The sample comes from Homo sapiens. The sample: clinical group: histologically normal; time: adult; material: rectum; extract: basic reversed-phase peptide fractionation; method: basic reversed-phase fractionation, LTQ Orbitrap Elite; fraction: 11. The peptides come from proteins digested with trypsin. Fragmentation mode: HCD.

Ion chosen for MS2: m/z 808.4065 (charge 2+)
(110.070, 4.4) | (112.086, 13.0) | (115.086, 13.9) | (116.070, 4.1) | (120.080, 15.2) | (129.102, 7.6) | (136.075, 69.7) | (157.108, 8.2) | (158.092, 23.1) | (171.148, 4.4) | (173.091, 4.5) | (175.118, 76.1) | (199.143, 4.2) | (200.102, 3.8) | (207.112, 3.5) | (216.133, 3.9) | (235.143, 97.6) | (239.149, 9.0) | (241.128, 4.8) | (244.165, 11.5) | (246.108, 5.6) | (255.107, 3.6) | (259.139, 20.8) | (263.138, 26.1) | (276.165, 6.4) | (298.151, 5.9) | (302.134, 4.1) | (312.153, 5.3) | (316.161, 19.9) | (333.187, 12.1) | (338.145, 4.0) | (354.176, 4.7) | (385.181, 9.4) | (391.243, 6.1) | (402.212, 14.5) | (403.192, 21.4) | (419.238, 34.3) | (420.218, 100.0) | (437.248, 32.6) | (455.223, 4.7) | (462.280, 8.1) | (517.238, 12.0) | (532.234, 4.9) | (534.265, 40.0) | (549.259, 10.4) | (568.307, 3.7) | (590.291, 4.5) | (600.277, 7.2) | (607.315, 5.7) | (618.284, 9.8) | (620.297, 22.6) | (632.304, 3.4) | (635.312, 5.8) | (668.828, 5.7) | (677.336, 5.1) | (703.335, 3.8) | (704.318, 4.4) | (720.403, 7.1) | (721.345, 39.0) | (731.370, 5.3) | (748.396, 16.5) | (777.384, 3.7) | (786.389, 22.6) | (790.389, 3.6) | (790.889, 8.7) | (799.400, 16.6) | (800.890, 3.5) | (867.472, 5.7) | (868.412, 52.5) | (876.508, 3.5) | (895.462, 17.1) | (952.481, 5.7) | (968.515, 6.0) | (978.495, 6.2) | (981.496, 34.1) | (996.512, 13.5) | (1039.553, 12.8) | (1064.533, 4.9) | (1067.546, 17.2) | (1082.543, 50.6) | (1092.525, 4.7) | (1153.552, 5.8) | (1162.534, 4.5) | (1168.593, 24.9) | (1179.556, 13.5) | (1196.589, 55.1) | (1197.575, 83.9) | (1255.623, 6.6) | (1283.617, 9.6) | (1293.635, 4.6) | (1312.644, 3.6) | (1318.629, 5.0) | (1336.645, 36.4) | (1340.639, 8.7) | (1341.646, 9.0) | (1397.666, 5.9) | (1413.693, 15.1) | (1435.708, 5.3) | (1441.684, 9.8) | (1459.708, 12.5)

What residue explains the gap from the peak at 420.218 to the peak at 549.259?
Gap of 129.041 observed, consistent with residue mass 129.043 for glutamate (E).

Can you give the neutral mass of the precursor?
Multiplying (m/z − 1.00728) by 2 gives a neutral mass of 1614.798 Da.

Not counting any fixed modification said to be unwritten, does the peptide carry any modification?
No, none to report.

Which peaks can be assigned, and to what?
y1 +R 175.118 | y2 +T 276.165 | y3 +G 333.187 | y4 +S 420.218 | y5 +E 549.259 | y6 +A 620.297 | y7 +T 721.345 | y8 +F 868.412 | y9 +L 981.496 | y10 +T 1082.543 | y11 +D 1197.575 | y12^2 +R 677.336 | b2 +YV 263.138 | b3 +R 419.238 | b4 +D 534.265 | b5 +T 635.312 | b6 +L 748.396 | b7 +F 895.462 | b8 +T 996.512 | b9 +A 1067.546 | b10 +E 1196.589 | b11 +S 1283.617 | b12 +G 1340.639 | b13 +T 1441.684 | y1-H2O 157.108 | y1-NH3 158.092 | y2-NH3 259.139 | y3-NH3 316.161 | y4-NH3 403.192 | y5-NH3 532.234 | y7-H2O 703.335 | y7-NH3 704.318 | y10-H2O 1064.533 | y12-NH3 1336.645 | y12-NH3^2 668.828 | y13-NH3 1435.708 | b3-NH3 402.212 | b4-NH3 517.238 | b5-NH3 618.284 | b6-NH3 731.370 | b8-H2O 978.495 | b10-NH3 1179.556 | b10-NH3^2 590.291 | a2 235.143 | a3 391.243 | a5 607.315 | a6 720.403 | a7 867.472 | a8 968.515 | a9 1039.553 | a10 1168.593 | a11 1255.623 | a12 1312.644 | a13 1413.693 | precursor-H2O^2 799.400 | int. TA 173.091 | int. SGT 246.108 | int. TAE 302.134 | imm(R-NH3) 112.086 | imm(F) 120.080 | imm(Y) 136.075 | b12+i 1341.646

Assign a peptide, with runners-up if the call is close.
YVRDTLFTAESGTR (prob. 0.99)

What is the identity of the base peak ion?
m/z: 420.218 | Ion: y4 | Description: the last 4 residues (SGTR), charge 1+